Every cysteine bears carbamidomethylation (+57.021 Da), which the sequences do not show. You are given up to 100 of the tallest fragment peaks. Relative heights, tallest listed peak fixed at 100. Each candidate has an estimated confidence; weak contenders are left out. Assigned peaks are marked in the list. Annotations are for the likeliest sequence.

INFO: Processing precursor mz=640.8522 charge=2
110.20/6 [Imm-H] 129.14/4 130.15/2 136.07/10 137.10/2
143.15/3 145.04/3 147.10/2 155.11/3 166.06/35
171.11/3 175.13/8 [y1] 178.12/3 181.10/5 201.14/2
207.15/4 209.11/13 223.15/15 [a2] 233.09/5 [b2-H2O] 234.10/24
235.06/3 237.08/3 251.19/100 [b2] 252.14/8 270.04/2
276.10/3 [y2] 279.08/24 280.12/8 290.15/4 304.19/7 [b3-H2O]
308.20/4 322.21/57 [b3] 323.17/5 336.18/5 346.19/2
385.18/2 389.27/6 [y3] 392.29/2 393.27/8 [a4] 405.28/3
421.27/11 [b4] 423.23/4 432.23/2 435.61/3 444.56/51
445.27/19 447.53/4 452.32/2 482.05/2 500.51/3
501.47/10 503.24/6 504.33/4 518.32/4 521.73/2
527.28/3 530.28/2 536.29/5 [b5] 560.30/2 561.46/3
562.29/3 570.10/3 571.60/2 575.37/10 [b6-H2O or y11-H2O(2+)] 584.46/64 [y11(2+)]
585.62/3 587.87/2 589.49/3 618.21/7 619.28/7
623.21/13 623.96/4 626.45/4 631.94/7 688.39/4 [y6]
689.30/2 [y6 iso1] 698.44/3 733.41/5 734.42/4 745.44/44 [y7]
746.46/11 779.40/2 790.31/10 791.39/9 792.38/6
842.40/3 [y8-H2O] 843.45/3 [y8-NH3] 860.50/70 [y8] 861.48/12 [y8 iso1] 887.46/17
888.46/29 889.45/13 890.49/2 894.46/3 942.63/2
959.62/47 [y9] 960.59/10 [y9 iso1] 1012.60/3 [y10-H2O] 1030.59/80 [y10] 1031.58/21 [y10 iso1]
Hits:
- IHAVN[Deamidated]GGLELTR, probability 99%
Modifications: deamidation on N5 | Calculated mass: 1279.6884 Da | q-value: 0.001 | Precursor neutral mass: 1279.690 Da | Stretches of unproven order: G7-E9

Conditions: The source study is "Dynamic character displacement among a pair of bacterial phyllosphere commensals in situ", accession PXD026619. The study's record names Rhizobium sp. Leaf68 and Sphingomonas sp. Leaf257. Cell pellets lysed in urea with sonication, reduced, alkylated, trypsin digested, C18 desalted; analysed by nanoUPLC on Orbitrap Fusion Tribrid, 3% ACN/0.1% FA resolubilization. Digestion was done with trypsin. Measured on Orbitrap Fusion (HCD). Fragments were measured at unit resolution, so match them within 0.5 m/z.